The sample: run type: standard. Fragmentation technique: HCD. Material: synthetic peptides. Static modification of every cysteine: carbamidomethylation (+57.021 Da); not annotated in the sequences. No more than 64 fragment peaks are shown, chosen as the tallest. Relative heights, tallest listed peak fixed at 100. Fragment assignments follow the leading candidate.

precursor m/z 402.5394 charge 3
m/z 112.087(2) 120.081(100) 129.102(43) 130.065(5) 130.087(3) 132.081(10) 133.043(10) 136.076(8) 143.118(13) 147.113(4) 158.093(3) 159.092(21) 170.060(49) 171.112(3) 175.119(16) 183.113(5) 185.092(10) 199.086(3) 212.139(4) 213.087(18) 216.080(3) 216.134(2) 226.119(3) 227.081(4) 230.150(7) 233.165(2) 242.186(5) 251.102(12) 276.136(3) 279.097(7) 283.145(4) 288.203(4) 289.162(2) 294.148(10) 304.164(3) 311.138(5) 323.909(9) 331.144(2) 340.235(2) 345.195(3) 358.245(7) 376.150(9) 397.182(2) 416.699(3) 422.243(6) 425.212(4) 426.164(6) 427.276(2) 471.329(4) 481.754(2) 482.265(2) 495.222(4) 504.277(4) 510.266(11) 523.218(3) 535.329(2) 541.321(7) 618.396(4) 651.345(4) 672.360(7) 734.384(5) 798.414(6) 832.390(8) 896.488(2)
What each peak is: 112.09: R-NH3 immonium; 133.04: C(cam) immonium; 158.09: y1-NH3; 159.09: W immonium; 175.12: y1; 288.20: y2; 345.20: y5 2+; 416.70: y6-NH3 2+; 425.21: y6 2+; 427.28: y3-NH3; 481.75: y7 2+; 510.27: y8 2+; 541.32: y4-NH3; 672.36: y5-NH3; 832.39: y6-NH3
Putative IDs:
1) WGLCMNRLR, secure, 99%
Mods: only the fixed ones; Monoisotopic mass: 1204.5958 Da; Precursor mass error: +0.5 ppm; Neutral mass: 1204.596 Da